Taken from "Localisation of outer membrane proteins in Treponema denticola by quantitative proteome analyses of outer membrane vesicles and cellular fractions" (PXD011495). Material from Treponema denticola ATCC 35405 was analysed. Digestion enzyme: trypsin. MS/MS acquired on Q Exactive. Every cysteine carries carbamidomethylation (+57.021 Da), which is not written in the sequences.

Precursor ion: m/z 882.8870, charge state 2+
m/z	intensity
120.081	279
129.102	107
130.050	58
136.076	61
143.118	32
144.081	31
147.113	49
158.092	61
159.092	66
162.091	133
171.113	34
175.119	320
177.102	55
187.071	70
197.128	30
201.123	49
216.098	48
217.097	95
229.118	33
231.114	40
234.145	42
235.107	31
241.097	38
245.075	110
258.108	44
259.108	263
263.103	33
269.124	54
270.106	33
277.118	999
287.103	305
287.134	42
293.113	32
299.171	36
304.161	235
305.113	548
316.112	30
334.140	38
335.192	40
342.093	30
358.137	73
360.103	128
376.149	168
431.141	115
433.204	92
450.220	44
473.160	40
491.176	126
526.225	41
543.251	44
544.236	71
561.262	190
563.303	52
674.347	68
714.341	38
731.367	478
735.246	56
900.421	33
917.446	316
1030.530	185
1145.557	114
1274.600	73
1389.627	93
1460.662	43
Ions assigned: a(2) (277.118) | b(2) (305.113) | y(6) (731.367) | y(1) (175.119) | y(7) (917.446) | b(2)-H2O (287.103) | immonium F (120.081) | y(2) (304.161) | y(4) (561.262) | y(8) (1030.530) | b(3) (376.149) | internal-DED (360.103) | b(4) (491.176) | internal-ADED (431.141) | y(9) (1145.557) | internal-DE (245.075) | y(11) (1389.627) | y(3) (433.204) | b(3)-H2O (358.137) | y(10) (1274.600) | y(4)-NH3 (544.236) | internal-AD (187.071) | y(5) (674.347) | immonium W (159.092) | y(1)-NH3 (158.092) | a(1) (130.050) | b(6) (735.246) | internal-DL-CO (201.123) | y(4)-H2O (543.251) | internal-QE (258.108) | y(7)-H2O^2+ (450.220) | y(12) (1460.662) | y(2)-NH3 (287.134) | y(6)-NH3 (714.341) | internal-FAD (334.140) | internal-GIQ (299.171) | internal-GI (171.113) | internal-DL (229.118) | y(7)-NH3 (900.421) | internal-GI-CO (143.118) | internal-ADE (316.112) | internal-DED-H2O (342.093)
Proposed peptides:
1. (+42.01)-DFADEDLWGIQEER (prob. 0.85)
PTMs: acetylation on the N-terminus
Formula: C77H109N19O29
Monoisotopic mass: 1763.7639 Da
Intensity explained: 82%
Bond coverage: 12 of 13
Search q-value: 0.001
Protein: Flagellar filament outer layer protein (flaA, Q73M00)
Residues: 293-306
Organism: Treponema denticola
Precursor neutral mass: 1763.759 Da